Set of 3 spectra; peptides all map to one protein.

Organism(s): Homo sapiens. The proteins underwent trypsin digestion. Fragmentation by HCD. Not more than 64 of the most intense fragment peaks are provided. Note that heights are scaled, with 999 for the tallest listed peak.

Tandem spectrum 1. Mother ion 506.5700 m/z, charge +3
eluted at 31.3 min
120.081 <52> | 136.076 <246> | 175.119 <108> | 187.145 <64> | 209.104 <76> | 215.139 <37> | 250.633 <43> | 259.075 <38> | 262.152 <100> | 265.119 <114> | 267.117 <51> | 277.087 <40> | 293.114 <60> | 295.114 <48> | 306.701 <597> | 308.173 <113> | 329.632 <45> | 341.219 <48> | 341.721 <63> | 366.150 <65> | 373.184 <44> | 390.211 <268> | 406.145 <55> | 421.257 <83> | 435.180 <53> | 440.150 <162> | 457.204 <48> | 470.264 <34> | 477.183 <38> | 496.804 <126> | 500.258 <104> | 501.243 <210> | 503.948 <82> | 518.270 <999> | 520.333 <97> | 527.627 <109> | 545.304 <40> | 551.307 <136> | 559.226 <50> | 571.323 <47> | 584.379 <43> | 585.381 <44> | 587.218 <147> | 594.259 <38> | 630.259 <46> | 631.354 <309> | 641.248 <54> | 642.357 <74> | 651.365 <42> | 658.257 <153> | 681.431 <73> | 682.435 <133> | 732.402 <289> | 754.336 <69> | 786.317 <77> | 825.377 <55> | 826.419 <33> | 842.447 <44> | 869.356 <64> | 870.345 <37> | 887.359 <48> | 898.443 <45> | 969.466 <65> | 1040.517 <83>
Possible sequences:
1. YEM(+15.99)FAQTLQQSR - 90%
Explained peaks: 175.119 is y1+ | 262.152 is y2+ | 390.211 is y3+ | 518.270 is y4+ | 631.354 is y5+ | 732.402 is y6+ | 293.114 is b2+ | 440.150 is b3+ | 587.218 is b4+ | 658.257 is b5+ | 786.317 is b6+ | 887.359 is b7+ | 373.184 is y3-NH3+ | 500.258 is y4-H2O+ | 501.243 is y4-NH3+ | 250.633 is y4-H2O++ | 842.447 is y7-H2O+ | 594.259 is b5-CH4SO+ | 869.356 is b7-H2O+ | 265.119 is a2+ | 559.226 is a4+ | 630.259 is a5+ | 187.145 is TL-CO internal | 215.139 is TL internal | 259.075 is EM(+15.99)-H2O internal | 267.117 is M(+15.99)F-CO internal | 277.087 is EM(+15.99) internal | 295.114 is M(+15.99)F internal | 366.150 is M(+15.99)FA internal | 120.081 is imm(F) | 136.076 is imm(Y)

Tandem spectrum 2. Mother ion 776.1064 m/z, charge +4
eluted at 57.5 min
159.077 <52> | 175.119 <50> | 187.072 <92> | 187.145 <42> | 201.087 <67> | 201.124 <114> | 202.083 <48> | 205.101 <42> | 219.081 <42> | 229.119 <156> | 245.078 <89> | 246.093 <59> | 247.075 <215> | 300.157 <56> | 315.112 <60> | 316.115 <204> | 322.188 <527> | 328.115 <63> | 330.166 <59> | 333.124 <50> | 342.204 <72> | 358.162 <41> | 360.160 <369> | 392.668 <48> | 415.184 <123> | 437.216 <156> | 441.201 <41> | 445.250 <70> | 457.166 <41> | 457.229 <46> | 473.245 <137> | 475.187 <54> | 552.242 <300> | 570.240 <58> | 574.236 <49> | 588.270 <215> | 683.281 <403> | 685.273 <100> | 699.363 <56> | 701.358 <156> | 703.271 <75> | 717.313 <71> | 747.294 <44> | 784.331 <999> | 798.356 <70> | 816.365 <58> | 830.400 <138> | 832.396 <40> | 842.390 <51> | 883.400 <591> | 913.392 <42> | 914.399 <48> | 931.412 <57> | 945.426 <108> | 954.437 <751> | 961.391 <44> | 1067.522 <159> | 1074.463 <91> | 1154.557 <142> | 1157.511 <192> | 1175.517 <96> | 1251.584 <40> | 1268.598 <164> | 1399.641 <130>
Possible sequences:
1. MDLIDLEDETIDAEVMNSLAVTMDDFR - 99%
Explained peaks: 175.119 is y1+ | 322.188 is y2+ | 437.216 is y3+ | 552.242 is y4+ | 683.281 is y5+ | 784.331 is y6+ | 392.668 is y6++ | 883.400 is y7+ | 954.437 is y8+ | 1067.522 is y9+ | 1154.557 is y10+ | 1268.598 is y11+ | 1399.641 is y12+ | 247.075 is b2+ | 360.160 is b3+ | 473.245 is b4+ | 588.270 is b5+ | 701.358 is b6+ | 830.400 is b7+ | 945.426 is b8+ | 1074.463 is b9+ | 1175.517 is b10+ | 1157.511 is b10-H2O+ | 219.081 is a2+ | 445.250 is a4+ | 159.077 is DA-CO internal | 187.072 is DA internal | 201.087 is AE internal | 201.124 is SL internal | 202.083 is NS internal | 229.119 is DL internal | 245.078 is ED internal | 246.093 is MN internal | 300.157 is IDA internal | 315.112 is MNS-H2O internal | 316.115 is DAE internal | 330.166 is TID internal | 333.124 is MNS internal | 342.204 is DLI internal | 358.162 is DLE internal | 415.184 is DAEV internal | 457.229 is DLID internal

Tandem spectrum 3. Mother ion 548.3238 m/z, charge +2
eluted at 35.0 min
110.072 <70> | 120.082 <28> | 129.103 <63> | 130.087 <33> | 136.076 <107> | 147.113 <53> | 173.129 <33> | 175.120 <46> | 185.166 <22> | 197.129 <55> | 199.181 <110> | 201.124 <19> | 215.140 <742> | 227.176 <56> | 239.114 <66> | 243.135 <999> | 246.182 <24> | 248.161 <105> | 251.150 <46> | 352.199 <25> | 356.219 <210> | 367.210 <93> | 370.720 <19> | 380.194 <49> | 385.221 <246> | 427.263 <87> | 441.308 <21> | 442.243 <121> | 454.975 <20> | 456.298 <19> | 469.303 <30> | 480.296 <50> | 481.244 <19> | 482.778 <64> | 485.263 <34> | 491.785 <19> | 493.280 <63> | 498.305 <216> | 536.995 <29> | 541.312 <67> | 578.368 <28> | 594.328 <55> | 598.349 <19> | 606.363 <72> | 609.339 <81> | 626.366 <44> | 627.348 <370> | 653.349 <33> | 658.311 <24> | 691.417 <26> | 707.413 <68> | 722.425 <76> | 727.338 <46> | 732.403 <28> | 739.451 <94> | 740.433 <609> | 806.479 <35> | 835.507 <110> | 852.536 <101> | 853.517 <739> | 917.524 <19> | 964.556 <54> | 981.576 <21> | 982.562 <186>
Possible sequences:
1. LEILQ(+0.98)IHTK - 99%
Explained peaks: 147.113 is y1+ | 248.161 is y2+ | 385.221 is y3+ | 498.305 is y4+ | 627.348 is y5+ | 740.433 is y6+ | 370.720 is y6++ | 853.517 is y7+ | 427.263 is y7++ | 982.562 is y8+ | 491.785 is y8++ | 243.135 is b2+ | 356.219 is b3+ | 469.303 is b4+ | 598.349 is b5+ | 129.103 is y1-H2O+ | 130.087 is y1-NH3+ | 367.210 is y3-H2O+ | 480.296 is y4-H2O+ | 609.339 is y5-H2O+ | 722.425 is y6-H2O+ | 835.507 is y7-H2O+ | 964.556 is y8-H2O+ | 482.778 is y8-H2O++ | 215.140 is a2+ | 441.308 is a4+ | 199.181 is IL-CO internal | 227.176 is IL internal | 239.114 is HT internal | 251.150 is IH internal | 352.199 is IHT internal | 380.194 is Q(+0.98)IH internal | 481.244 is Q(+0.98)IHT internal | 485.263 is EILQ(+0.98) internal | 493.280 is LQ(+0.98)IH internal | 110.072 is imm(H)

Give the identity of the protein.
Transitional endoplasmic reticulum ATPase (VCP, P55072).

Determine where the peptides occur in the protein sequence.
LEILQIHTK (378-386), MDLIDLEDETIDAEVMNSLAVTMDDFR (427-453), YEMFAQTLQQSR (755-766).

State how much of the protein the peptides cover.
Sequence coverage is 6% (48 of 806 residues).